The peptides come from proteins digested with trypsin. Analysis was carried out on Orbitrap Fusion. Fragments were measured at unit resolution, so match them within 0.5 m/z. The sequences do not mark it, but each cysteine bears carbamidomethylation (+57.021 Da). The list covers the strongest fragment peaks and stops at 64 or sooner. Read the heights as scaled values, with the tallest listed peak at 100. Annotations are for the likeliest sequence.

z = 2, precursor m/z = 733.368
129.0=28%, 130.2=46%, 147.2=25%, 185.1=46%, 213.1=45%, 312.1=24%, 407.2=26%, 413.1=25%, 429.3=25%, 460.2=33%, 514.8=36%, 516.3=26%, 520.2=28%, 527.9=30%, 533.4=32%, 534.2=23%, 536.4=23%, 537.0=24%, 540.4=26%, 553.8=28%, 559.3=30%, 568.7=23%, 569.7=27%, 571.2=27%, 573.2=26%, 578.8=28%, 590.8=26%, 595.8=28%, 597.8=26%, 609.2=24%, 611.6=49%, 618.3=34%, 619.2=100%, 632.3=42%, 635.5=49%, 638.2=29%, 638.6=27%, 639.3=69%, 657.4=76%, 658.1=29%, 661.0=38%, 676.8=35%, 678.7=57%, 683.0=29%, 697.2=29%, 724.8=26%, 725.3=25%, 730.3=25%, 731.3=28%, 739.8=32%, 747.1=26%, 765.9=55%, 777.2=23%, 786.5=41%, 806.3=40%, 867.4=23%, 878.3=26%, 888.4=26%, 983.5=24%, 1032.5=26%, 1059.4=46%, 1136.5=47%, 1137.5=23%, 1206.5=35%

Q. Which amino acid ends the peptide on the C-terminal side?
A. K, lysine.

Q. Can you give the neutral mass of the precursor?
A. The m/z less the proton mass (1.00728), all multiplied by 2, is 1464.721 Da.

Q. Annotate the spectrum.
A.
y1-H2O	129.0
y1	147.2
b2-H2O	213.1
b3-H2O	312.1
y3	407.2
b4-H2O	413.1
y4	536.4
y9^2	568.7
y10^2	618.3
y6	806.3
b9	1059.4
y9	1136.5
y9 iso1	1137.5
b10	1206.5

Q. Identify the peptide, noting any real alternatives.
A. ETVTNDRNEFLK
Confidence in the match: 99%

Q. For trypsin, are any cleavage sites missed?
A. The peptide has 1, after R7.